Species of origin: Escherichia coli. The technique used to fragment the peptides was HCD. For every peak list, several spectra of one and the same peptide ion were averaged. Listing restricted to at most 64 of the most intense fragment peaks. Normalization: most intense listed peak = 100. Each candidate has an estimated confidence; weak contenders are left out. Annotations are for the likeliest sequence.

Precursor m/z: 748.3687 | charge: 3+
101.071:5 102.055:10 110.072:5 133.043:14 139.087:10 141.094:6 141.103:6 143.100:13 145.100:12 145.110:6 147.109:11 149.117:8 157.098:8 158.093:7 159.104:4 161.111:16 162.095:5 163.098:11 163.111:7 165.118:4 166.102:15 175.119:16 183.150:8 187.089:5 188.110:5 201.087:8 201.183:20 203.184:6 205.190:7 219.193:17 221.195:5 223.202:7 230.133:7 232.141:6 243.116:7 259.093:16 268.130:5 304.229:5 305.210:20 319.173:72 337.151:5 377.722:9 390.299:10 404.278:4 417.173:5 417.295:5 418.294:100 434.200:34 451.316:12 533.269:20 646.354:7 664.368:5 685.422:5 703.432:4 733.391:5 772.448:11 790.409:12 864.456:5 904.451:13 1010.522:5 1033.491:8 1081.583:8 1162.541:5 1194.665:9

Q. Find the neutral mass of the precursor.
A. The expression (m/z − 1.00728) × 3 evaluates to 2242.084 Da.

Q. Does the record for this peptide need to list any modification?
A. Yes. Modification(s): an iTRAQ 8-plex tag on the N-terminus, carbamidomethylation on C5 and deamidation on N15.

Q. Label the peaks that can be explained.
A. Imm-E = 102.06 | Imm-C(cam) = 133.04 | y1-NH3 = 158.09 | y1 = 175.12 | internal AE = 201.09 | y2 = 232.14 | internal EE = 259.09 | tag ion = 305.21 | y3 = 319.17 | a1 = 390.30 | y4-NH3 = 417.17 | b1 = 418.29 | y4 = 434.20 | y5 = 533.27 | y6 = 646.35 | b4-H2O = 685.42 | b4 = 703.43 | y7 = 733.39 | y8 = 790.41 | y9 = 904.45 | b6 = 1010.52 | y10 = 1033.49 | y11 = 1162.54

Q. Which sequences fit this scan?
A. (itraq8)-LPSTC(cam)FAEENGSIVN(deam)SGR
Confidence: 0.99

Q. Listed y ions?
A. y1, y2, y3, y4, y5, y6, y7, y8, y9, y10 and y11.

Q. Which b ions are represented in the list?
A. b1, b4 and b6.

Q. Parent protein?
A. Formate dehydrogenase-O major subunit (fdoG, P32176), residues 614 to 631.